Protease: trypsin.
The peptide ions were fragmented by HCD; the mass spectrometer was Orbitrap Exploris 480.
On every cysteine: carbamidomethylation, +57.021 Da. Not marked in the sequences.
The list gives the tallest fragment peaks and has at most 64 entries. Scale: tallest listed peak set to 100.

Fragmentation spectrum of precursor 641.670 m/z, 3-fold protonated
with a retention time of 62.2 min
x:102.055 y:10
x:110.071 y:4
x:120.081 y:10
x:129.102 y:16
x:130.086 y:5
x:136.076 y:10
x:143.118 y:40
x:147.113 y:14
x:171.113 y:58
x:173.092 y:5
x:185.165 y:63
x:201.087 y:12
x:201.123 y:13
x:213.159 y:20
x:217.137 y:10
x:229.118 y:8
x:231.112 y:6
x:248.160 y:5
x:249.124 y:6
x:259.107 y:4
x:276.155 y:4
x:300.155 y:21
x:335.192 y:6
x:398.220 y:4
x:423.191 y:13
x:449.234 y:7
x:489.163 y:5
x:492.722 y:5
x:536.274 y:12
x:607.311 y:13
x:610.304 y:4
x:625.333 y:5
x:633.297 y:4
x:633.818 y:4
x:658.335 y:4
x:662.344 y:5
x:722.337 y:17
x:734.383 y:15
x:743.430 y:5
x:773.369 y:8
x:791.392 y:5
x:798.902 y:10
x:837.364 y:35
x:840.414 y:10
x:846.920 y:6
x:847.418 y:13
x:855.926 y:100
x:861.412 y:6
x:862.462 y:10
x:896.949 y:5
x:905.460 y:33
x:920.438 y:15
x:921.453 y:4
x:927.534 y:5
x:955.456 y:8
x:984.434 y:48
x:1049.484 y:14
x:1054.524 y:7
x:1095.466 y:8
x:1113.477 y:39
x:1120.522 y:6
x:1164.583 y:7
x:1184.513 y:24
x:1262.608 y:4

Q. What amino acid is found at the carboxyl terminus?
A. Residue: lysine (K).

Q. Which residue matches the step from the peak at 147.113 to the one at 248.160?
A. Between the peaks lies a gap of 101.047, matching threonine (T), for which the residue mass is 101.048.

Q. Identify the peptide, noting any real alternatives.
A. IVNEFRPLYENVNSTK, probability 0.99

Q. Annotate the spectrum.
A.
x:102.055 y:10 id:imm(E)
x:110.071 y:4 id:unknown
x:120.081 y:10 id:imm(F)
x:129.102 y:16 id:y1-18
x:130.086 y:5 id:y1-17
x:136.076 y:10 id:imm(Y)
x:143.118 y:40 id:unknown
x:147.113 y:14 id:y1
x:171.113 y:58 id:unknown
x:173.092 y:5 id:unknown
x:185.165 y:63 id:a2
x:201.087 y:12 id:unknown
x:201.123 y:13 id:unknown
x:213.159 y:20 id:b2
x:217.137 y:10 id:unknown
x:229.118 y:8 id:unknown
x:231.112 y:6 id:unknown
x:248.160 y:5 id:y2
x:249.124 y:6 id:unknown
x:259.107 y:4 id:unknown
x:276.155 y:4 id:unknown
x:300.155 y:21 id:unknown
x:335.192 y:6 id:y3
x:398.220 y:4 id:unknown
x:423.191 y:13 id:unknown
x:449.234 y:7 id:y4
x:489.163 y:5 id:unknown
x:492.722 y:5 id:unknown
x:536.274 y:12 id:unknown
x:607.311 y:13 id:unknown
x:610.304 y:4 id:unknown
x:625.333 y:5 id:unknown
x:633.297 y:4 id:unknown
x:633.818 y:4 id:unknown
x:658.335 y:4 id:unknown
x:662.344 y:5 id:y6
x:722.337 y:17 id:unknown
x:734.383 y:15 id:y12^2+
x:743.430 y:5 id:unknown
x:773.369 y:8 id:unknown
x:791.392 y:5 id:y7
x:798.902 y:10 id:y13^2+
x:837.364 y:35 id:unknown
x:840.414 y:10 id:unknown
x:846.920 y:6 id:y14-18^2+
x:847.418 y:13 id:y14-17^2+
x:855.926 y:100 id:y14^2+
x:861.412 y:6 id:unknown
x:862.462 y:10 id:unknown
x:896.949 y:5 id:y15-17^2+
x:905.460 y:33 id:y15^2+
x:920.438 y:15 id:unknown
x:921.453 y:4 id:unknown
x:927.534 y:5 id:unknown
x:955.456 y:8 id:unknown
x:984.434 y:48 id:unknown
x:1049.484 y:14 id:unknown
x:1054.524 y:7 id:unknown
x:1095.466 y:8 id:unknown
x:1113.477 y:39 id:unknown
x:1120.522 y:6 id:unknown
x:1164.583 y:7 id:y10
x:1184.513 y:24 id:unknown
x:1262.608 y:4 id:unknown
Apparently also in the isolation window: VAEFDDALM(+15.99)EK (2+), giving b2 171.113, y2 276.155, b3 300.155, y3 423.191, y4 536.274, y5 607.311, y6 722.337, y7 837.364, y8 984.434, y9 1113.477, y10 1184.513